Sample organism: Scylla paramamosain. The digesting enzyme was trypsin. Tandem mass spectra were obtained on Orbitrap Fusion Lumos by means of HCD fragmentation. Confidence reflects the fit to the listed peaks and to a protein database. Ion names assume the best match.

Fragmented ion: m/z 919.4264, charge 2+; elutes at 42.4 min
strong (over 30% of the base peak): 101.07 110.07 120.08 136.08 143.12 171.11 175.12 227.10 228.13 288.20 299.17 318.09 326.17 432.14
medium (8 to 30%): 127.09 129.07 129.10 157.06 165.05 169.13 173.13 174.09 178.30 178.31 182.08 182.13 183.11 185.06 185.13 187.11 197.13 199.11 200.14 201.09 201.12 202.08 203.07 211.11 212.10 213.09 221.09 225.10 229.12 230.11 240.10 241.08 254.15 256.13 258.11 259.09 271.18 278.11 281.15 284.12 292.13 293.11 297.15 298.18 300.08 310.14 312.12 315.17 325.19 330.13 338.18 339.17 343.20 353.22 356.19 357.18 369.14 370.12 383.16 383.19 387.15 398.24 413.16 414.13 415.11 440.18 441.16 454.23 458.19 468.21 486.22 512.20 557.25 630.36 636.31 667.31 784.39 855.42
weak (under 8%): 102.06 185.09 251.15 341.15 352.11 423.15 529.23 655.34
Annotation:
ion	m/z
y1	182.08
y2	281.15
b2	171.11
b3	299.17
b4	398.24
b6	655.34
b7	784.39
b8	855.42
a2	143.12
a3	271.18
Imm-Q	101.07
Imm-E	102.06
Imm-Y	136.08
Possible sequences:
- AVQVQEEAASLNSDDVY	very likely, 85%
Mods: none
Elemental formula: C77H120N20O32
Precursor mass error: +0.3 ppm
Intensity explained: 19%
Organism: Scylla paramamosain
Measured neutral mass: 1836.838 Da
Specificity: one end was not made by the enzyme